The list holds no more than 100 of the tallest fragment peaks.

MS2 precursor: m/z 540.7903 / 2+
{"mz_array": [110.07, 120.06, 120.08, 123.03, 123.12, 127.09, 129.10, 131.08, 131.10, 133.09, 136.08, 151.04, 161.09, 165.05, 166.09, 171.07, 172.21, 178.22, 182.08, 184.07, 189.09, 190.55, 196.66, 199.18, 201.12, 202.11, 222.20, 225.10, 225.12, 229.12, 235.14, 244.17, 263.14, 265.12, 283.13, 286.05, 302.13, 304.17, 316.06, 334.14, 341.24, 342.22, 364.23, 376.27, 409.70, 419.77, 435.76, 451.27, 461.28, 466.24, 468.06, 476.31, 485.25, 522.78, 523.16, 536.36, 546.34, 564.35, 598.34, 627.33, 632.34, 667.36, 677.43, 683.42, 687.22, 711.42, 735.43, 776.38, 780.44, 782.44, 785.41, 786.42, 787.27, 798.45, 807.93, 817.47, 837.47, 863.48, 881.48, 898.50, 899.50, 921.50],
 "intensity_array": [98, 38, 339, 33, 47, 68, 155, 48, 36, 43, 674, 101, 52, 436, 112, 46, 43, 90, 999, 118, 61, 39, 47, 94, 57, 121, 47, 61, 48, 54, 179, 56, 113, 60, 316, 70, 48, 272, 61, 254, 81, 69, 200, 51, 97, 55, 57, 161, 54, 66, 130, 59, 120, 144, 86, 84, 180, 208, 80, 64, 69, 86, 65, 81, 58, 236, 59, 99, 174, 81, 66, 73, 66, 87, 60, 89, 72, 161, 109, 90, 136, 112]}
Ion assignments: 110.07 immonium H | 120.08 immonium F | 136.08 immonium Y | 161.09 int(ST-CO) | 182.08 y1 | 189.09 int(ST) | 199.18 a2 | 201.12 int(SL) | 225.10 int(HS) | 265.12 y2-H2O | 283.13 y2 | 364.23 b3 | 451.27 b4 | 485.25 int(HSLF) | 536.36 a5 | 546.34 b5-H2O | 564.35 b5 | 683.42 a6 | 711.42 b6 | 780.44 b7-H2O | 798.45 b7 | 881.48 b8-H2O | 899.50 b8
Call: ILHSLFSTY (confidence 0.99)
Modified residues: none; Formula: C52H77N11O14; Calculated monoisotopic mass: 1079.5651 Da; Precursor mass error: +0.8 ppm; Cleavages seen: 6 of 8; Protein: Ran-binding protein 6 (RANBP6, O60518); Position in protein: 853-861

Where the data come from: Sampled organism(s): Homo sapiens. Sample details: extract: HLA-I bound peptides (immunoprecipitation). Enzyme field: none; sample not digested. Run on Orbitrap Fusion Lumos, fragmented with HCD.